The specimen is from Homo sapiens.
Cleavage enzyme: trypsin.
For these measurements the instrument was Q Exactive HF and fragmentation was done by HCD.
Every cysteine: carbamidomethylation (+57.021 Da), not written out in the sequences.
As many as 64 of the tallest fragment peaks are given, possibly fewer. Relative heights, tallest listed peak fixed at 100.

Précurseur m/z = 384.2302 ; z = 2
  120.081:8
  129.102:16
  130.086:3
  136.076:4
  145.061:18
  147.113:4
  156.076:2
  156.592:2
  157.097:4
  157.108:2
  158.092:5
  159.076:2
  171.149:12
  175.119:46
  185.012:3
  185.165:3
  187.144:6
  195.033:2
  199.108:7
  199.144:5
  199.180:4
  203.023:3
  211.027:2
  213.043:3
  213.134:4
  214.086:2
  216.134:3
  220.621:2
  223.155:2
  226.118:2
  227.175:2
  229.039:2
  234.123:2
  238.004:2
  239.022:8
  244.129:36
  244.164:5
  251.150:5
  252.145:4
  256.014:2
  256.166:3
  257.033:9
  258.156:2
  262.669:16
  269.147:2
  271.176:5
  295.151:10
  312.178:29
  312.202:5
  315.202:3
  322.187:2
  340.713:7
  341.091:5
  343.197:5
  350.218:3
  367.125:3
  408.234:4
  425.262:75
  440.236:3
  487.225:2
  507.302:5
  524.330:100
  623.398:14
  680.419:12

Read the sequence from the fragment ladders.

Since the precursor at m/z 384.2302 has charge 2+, its neutral mass is 766.446 Da.

Stepping through the y ions from the C-terminus, beginning from water plus a proton (19.018):
y1 175.119: +156.101 = R
y2 312.178: +137.059 = H
y3 425.262: +113.084 = L/I
y4 524.330: +99.068 = V
y5 623.398: +99.068 = V
y6 680.419: +57.021 = G
Mass difference, last y ion to MH+: 87.03 = S

Stepping through the b ions from the N-terminus, beginning from a proton (1.007):
b2 145.061: +144.054 = a gap that fits G + S (order open)
b3 244.129: +99.068 = V
b4 343.197: +99.068 = V
Last b -> MH+ - H2O (whole peptide): 406.25 = a gap, not read here

With a calculated mass of 766.445 Da, SGVVLHR is the matched peptide. The mass differences alone cannot distinguish L from I.

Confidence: secure
Assignments: 524.330: y4, 425.262: y3, 175.119: y1, 244.129: b3, 312.178: y2, 145.061: b2, 129.102: int GV-CO, 262.669: y4(2+), 623.398: y5, 680.419: y6, 171.149: int VV-CO, 295.151: y2-NH3, 340.713: y6(2+), 507.302: y4-NH3, 199.144: int VV, 251.150: int LH, 343.197: b4, 312.202: y5(2+), 158.092: y1-NH3, 157.097: int GV, 408.234: y3-NH3, 216.134: a3, 315.202: a4, 256.166: int GVV, 350.218: int VLH, 226.118: b3-H2O, 157.108: y1-H2O, 223.155: int LH-CO